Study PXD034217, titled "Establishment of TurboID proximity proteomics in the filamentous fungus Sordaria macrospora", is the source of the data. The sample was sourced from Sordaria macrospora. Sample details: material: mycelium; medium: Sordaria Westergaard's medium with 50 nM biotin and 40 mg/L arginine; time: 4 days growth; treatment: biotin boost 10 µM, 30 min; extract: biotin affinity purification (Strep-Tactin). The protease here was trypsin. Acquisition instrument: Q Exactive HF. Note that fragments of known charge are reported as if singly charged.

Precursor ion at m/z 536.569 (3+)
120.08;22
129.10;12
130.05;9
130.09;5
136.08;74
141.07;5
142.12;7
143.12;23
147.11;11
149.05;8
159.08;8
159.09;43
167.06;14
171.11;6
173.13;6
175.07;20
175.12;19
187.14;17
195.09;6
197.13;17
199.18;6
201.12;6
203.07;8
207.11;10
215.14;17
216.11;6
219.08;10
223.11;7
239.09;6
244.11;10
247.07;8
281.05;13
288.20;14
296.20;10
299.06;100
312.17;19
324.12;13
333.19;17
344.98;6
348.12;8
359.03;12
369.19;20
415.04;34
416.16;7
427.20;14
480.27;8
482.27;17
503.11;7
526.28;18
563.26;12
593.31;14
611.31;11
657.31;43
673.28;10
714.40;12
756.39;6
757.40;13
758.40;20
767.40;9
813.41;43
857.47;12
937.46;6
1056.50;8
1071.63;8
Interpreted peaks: 175.12 y1 +R, 427.20 y3 +S[+27.9949]H, 526.28 y4 +V, 657.31 y5 +M, 756.39 y6 +V, 813.41 y7 +G, 1056.50 y9 +GW, 203.07 b2 +DS, 348.12 b3-H2O, 175.07 a2, 416.16 int DGWG, 136.08 Y immonium, 159.09 W immonium
Proposed peptide: DSYADGWGVMVS[+27.9949]HR, probability 0.90
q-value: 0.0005; From protein: Enolase (SMACR_00379, A0A8S8ZQ61); Position in protein: 363-376; Species: Sordaria macrospora; Neutral mass: 1606.685 Da; Order not shown by the fragments: D1-S2, Y3-D5, G6-W7, S12-H13